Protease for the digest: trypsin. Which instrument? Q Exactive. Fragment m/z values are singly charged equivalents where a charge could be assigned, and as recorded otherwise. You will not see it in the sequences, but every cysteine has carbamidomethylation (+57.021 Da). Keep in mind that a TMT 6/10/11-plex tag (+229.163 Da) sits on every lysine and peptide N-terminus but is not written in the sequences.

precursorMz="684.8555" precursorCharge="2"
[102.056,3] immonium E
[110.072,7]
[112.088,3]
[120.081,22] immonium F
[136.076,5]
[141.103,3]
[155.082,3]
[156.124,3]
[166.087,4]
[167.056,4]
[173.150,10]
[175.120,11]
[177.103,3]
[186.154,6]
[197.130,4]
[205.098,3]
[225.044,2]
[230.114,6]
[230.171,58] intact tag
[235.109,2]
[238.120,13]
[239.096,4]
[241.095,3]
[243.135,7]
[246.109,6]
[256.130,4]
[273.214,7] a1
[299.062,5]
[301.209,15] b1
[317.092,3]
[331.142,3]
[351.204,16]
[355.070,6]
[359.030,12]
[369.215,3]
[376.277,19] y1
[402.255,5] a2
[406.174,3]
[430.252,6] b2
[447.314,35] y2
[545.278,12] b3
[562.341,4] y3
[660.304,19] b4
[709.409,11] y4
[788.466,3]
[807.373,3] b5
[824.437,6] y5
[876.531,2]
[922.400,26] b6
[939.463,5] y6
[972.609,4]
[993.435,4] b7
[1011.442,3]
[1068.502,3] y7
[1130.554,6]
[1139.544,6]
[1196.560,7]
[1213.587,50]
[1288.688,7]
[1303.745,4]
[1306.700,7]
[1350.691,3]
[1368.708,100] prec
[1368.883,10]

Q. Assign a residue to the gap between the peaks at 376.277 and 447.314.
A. Measured gap 71.037 versus residue mass 71.037: a match to alanine (A).

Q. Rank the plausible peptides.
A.
* AEDDFDAK: 99%

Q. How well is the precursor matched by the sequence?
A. m/z (calc) = 684.8560; error = -0.7 ppm.

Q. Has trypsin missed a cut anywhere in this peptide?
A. Count: 0.